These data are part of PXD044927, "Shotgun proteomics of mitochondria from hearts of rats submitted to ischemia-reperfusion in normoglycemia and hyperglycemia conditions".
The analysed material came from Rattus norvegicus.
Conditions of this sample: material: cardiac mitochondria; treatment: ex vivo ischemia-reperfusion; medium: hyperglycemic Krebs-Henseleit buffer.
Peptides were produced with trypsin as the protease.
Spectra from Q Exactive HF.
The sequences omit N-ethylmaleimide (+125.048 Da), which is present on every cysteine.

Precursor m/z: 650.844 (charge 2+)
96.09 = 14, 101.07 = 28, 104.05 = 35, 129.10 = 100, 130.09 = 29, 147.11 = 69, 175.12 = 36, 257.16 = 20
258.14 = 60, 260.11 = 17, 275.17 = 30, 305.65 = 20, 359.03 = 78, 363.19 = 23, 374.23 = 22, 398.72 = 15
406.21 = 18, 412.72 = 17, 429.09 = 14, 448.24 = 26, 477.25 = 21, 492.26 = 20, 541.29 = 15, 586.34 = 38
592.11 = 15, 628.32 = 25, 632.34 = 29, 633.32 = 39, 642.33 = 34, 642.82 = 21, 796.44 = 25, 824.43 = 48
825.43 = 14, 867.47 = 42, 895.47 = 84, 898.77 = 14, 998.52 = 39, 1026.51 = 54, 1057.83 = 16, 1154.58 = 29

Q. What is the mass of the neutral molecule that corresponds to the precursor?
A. With 1.00728 as the proton mass, (m/z − 1.00728) × 2 = 1299.673 Da.

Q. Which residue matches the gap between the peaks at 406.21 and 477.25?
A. A residue mass of 71.04, that of alanine (A), matches the observed gap of 71.04.

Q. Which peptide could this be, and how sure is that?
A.
- ARGQGASPVAMQK	99%

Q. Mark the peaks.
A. 129.10 = y1-H2O | 895.47 = b10 | 147.11 = y1 | 258.14 = y2-NH3 | 1026.51 = b11 | 824.43 = b9 | 867.47 = a10 | 998.52 = a11 | 104.05 = imm M | 642.33 = prec-NH3 2+ | 275.17 = y2 | 130.09 = y1-NH3 | 1154.58 = b12 | 101.07 = imm Q | 448.24 = b10 2+ | 628.32 = b7 | 796.44 = a9 | 363.19 = b8 2+ | 477.25 = y4 | 257.16 = y2-H2O | 305.65 = b7-H2O 2+ | 406.21 = y3 | 260.11 = MQ internal | 412.72 = b9 2+ | 541.29 = b6

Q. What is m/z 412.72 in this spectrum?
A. That peak, m/z 412.72, is b9 2+: the first 9 residues (ARGQGASPV), charge 2+.

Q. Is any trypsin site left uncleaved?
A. The missed-cleavage count is 1, with no cut after R2.